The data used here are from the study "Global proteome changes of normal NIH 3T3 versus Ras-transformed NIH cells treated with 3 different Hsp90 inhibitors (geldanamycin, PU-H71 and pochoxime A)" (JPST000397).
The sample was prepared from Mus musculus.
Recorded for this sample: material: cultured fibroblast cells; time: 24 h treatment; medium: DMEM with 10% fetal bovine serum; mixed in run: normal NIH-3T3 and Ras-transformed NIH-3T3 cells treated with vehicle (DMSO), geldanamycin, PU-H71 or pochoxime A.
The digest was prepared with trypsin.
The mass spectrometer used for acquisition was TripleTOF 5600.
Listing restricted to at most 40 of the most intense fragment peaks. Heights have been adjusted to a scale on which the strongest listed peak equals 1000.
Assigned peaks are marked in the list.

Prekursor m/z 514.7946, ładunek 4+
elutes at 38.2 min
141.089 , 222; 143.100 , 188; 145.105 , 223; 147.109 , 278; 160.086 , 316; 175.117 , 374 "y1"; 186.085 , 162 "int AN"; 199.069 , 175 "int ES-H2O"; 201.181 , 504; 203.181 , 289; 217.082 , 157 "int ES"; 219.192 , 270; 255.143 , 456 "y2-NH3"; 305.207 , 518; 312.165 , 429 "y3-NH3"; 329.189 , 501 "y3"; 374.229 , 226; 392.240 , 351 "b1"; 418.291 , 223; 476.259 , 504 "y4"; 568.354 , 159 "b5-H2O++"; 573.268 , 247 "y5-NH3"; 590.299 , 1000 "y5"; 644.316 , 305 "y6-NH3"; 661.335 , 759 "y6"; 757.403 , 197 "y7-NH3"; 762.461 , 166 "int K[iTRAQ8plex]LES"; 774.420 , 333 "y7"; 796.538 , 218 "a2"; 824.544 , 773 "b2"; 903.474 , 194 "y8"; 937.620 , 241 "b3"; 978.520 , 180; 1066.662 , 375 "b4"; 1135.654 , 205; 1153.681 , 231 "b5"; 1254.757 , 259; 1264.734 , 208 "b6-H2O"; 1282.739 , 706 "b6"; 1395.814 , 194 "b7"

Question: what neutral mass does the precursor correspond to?
2055.149 Da, where the mass equals 4 times (m/z − 1.00728).

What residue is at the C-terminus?
Arginine, R.

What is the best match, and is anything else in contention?
[iTRAQ8plex]-SK[iTRAQ8plex]LESELANFGPR (0.99)